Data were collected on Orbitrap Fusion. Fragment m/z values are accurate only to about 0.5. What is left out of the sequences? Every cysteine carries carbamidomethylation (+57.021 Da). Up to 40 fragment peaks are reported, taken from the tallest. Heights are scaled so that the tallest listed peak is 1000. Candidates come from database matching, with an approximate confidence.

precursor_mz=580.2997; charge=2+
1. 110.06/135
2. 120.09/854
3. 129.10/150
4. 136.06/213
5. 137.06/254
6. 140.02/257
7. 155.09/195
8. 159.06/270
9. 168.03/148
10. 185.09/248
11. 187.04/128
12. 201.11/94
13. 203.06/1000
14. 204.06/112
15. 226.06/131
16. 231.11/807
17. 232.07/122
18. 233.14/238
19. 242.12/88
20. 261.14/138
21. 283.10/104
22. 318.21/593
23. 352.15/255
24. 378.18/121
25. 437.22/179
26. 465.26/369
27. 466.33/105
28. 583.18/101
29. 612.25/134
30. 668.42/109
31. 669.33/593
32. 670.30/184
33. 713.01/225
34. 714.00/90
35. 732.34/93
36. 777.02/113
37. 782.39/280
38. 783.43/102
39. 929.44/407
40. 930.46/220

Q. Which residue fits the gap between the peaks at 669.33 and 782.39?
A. The separation is 113.06, consistent with leucine or isoleucine (L/I) at residue mass 113.08.

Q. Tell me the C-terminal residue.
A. K (lysine).

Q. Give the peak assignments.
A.
imm(F) 120.09
imm(Y) 136.06
y1-H2O 137.06
y1 155.09
a2 203.06
b2 231.11
y2 318.21
b3 378.18
y3 465.26
y3 13C 466.33
y4 612.25
y5 669.33
y5 13C 670.30
y6 782.39
y6 13C 783.43
y7 929.44
y7 13C 930.46

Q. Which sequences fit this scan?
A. TEFLGFFYK(+8.01) (almost certain, 99%)

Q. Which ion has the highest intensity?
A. m/z 203.06 is a2: the first 2 residues (TE), charge 1+, minus CO.

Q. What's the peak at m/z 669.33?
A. m/z 669.33 is assigned as y5, that is, the last 5 residues (GFFYK), charge 1+.